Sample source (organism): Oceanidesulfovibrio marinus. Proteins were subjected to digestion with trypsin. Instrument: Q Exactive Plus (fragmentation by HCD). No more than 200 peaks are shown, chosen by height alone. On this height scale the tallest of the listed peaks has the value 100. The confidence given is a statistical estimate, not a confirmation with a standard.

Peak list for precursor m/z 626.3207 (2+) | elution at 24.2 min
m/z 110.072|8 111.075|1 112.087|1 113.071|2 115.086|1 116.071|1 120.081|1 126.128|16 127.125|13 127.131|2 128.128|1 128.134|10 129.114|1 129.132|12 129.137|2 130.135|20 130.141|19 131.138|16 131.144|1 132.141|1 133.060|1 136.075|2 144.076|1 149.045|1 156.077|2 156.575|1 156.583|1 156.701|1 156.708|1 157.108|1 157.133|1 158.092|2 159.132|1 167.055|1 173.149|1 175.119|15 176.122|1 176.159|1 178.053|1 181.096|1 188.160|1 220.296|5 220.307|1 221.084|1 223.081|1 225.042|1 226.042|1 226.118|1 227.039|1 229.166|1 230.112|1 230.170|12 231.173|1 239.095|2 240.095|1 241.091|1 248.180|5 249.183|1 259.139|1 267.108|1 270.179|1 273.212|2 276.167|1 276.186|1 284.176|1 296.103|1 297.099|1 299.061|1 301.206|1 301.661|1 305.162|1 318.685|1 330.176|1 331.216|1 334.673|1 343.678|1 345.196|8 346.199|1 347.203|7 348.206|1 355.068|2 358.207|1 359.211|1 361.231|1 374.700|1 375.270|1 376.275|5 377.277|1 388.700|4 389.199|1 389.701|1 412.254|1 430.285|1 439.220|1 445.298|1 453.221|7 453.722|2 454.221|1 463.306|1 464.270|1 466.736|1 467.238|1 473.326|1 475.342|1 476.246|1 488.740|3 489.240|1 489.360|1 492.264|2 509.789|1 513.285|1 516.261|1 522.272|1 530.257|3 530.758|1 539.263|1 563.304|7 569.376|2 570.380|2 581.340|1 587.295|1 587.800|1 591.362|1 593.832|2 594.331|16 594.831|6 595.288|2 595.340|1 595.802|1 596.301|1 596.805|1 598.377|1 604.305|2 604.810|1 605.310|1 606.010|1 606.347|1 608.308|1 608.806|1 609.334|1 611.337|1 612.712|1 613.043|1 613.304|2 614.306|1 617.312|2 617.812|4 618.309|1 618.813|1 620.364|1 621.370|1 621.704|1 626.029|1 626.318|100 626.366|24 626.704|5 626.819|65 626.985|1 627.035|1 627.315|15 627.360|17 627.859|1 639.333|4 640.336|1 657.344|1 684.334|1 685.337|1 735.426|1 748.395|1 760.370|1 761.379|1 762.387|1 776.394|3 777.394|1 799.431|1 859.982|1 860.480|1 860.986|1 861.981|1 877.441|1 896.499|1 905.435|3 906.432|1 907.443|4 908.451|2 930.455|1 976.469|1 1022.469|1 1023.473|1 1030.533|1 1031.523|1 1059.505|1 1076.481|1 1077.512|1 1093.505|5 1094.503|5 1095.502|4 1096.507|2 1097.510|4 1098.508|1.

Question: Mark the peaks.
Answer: 175.119 y1 +R | 276.167 y2 +T | 347.203 y3 +A | 476.246 y4 +E | 613.304 y5 +H | 760.370 y6 +F | 907.443 y7 +F | 345.196 b1 +[TMT6plex]-D | 492.264 b2 +F | 639.333 b3 +F | 776.394 b4 +H | 388.700 b4++ | 905.435 b5 +E | 453.221 b5++ | 976.469 b6 +A | 488.740 b6++ | 1077.512 b7 +T | 539.263 b7++ | 157.108 y1-H2O | 158.092 y1-NH3 | 259.139 y2-NH3 | 330.176 y3-NH3 | 230.112 y4-NH3++ | 595.288 y5-H2O | 1059.505 b7-H2O | 530.257 b7-H2O++ | 464.270 a2 | 611.337 a3 | 748.395 a4 | 877.441 a5 | 617.312 p-H2O++ | 617.812 p-NH3++ | 626.318 p++ | 267.108 HE internal | 110.072 immonium H | 112.087 immonium R-NH3 | 120.081 immonium F | 129.114 immonium R | 230.170 cleaved tag | 126.128 reporter | 127.125 reporter | 127.131 reporter | 128.128 reporter | 128.134 reporter | 129.132 reporter | 129.137 reporter | 130.135 reporter | 130.141 reporter | 131.138 reporter | 131.144 reporter | 111.075 immonium H iso1 | 132.141 reporter iso1 | 176.122 y1 iso1 | 231.173 cleaved tag iso1 | 346.199 b1 iso1 | 348.206 y3 iso1 | 389.199 b4++ iso1 | 453.722 b5++ iso1 | 454.221 b5++ iso2 | 489.240 b6++ iso1 | 530.758 b7-H2O++ iso1 | 614.306 y5 iso1 | 618.309 p-NH3++ iso1 | 618.813 p-NH3++ iso2 | 626.819 p++ iso1 | 627.315 p++ iso2 | 640.336 b3 iso1 | 761.379 y6 iso1 | 762.387 y6 iso2 | 777.394 b4 iso1 | 906.432 b5 iso1 | 908.451 y7 iso1

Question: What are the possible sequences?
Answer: {"[TMT6plex]-DFFHEATR": "99%"}

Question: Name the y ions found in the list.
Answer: y1, y2, y3, y4, y5, y6 and y7.